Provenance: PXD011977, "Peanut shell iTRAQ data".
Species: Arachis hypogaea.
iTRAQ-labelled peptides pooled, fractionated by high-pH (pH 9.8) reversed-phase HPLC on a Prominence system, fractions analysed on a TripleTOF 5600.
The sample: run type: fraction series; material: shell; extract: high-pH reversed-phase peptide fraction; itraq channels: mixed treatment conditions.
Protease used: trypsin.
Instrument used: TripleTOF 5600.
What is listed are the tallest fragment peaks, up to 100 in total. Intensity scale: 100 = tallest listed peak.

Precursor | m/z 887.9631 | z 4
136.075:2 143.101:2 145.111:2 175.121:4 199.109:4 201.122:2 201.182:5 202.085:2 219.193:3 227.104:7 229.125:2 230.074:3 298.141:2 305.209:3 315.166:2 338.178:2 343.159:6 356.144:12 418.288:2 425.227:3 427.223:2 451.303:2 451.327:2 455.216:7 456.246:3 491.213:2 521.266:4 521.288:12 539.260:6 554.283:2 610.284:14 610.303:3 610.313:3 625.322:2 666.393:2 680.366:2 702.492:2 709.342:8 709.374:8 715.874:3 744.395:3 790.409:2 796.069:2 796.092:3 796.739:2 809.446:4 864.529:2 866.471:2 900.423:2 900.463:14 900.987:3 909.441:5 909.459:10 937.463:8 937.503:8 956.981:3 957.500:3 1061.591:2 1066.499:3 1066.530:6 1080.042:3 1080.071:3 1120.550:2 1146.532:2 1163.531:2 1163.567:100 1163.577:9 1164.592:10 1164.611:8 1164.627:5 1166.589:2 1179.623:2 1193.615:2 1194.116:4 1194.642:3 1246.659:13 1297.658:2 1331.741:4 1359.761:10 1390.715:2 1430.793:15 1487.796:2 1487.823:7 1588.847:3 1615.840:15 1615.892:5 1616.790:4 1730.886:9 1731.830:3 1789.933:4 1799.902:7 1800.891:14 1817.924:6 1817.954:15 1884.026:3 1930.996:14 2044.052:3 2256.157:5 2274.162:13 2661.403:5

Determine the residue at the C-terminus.
Residue: arginine (R).

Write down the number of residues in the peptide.
Number of residues: 30.

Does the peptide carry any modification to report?
Yes (an iTRAQ 8-plex tag on the N-terminus).

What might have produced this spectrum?
[iTRAQ8plex]-TDSRPSIANLAGENSIIDNLPEEVVANSYR
Confidence in the match: secure
Not ruled out: none found

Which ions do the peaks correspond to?
1163.567 (y10), 1430.793 (b11), 1800.891 (b15-NH3), 1930.996 (b16), 900.463 (b15-H2O^2+), 1246.659 (b9), 356.144 (internal PEE), 521.288 (b2), 909.459 (b15^2+), 1359.761 (b10), 1730.886 (b14), 709.374 (y6), 937.463 (y8), 455.216 (internal PEEV), 1799.902 (b15-H2O), 227.104 (internal PE), 1487.823 (b12), 1066.530 (y9), 1817.924 (b15), 539.260 (y4), 343.159 (internal IDN), 2256.157 (b19-NH3), 199.109 (internal PE-CO), 1789.933 (a15), 1194.116 (b20^2+ isotope), 175.121 (y1), 957.500 (b16-NH3^2+), 1080.071 (b18^2+), 456.246 (internal IIDN), 744.395 (b12^2+), 610.303 (y5), 625.322 (internal PEEVVA), 1193.615 (b20^2+), 1390.715 (y12), 554.283 (internal PEEVV), 315.166 (internal NSI), 201.122 (internal SI), 136.075 (imm(Y)), 790.409 (y7-H2O), 1146.532 (y10-NH3), 1061.591 (b7), 338.178 (y2), 202.085 (internal NS), 1297.658 (b22-H2O^2+)